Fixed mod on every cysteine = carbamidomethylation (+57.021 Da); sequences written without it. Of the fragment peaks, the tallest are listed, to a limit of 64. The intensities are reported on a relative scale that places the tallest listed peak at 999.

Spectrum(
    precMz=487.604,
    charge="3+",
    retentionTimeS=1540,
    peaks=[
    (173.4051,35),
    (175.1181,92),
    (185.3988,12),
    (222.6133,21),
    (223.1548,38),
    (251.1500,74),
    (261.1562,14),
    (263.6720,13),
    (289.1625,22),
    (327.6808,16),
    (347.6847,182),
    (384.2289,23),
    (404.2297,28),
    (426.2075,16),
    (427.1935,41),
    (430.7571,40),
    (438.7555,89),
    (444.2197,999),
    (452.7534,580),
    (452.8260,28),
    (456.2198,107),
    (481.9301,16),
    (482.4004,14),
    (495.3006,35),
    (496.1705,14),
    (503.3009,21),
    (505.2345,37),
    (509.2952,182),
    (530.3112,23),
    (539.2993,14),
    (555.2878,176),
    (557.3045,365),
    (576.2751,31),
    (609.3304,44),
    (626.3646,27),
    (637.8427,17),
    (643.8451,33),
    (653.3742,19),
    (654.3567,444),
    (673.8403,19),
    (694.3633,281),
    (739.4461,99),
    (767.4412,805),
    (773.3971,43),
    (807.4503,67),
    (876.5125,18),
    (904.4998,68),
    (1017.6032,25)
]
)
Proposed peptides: {"SRPDVVIHLPGDR": "99%"}
Modified residues: none; Chemical formula: C63H105N21O19; Calculated monoisotopic mass: 1459.7896 Da; Cleavages seen: 8 of 12; Protein match: DNA recombination protein RmuC (rmuC, A0A0D8FXR2); Organism: Ferrimicrobium acidiphilum; Observed mass: 1459.790 Da
Interpreted peaks:
y1	175.1181
y4	444.2197
y4^2	222.6133
y5	557.3045
y6	694.3633
y6^2	347.6847
y7	807.4503
y7^2	404.2297
y9^2	503.3009
y11^2	609.3304
b4	456.2198
b5	555.2878
b6	654.3567
b6^2	327.6808
b7	767.4412
b8	904.4998
b8^2	452.7534
b9^2	509.2952
b12^2	643.8451
y4-H2O	426.2075
y4-NH3	427.1935
a6	626.3646
a7	739.4461
parent-NH3^3	481.9301
internal IH-CO	223.1548
internal IH	251.1500

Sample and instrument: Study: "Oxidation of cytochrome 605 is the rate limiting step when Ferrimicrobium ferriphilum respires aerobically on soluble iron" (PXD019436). In terms of species, the sample is from Ferrimicrobium acidiphilum DSM 19497. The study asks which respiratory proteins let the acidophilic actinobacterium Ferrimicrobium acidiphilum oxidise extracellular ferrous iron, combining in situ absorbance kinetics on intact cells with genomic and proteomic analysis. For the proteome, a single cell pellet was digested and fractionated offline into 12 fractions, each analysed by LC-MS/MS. Experimental condition: strain: DSM 19497; material: cells. Protease: trypsin. For these measurements the instrument was Orbitrap Fusion and fragmentation was done by HCD.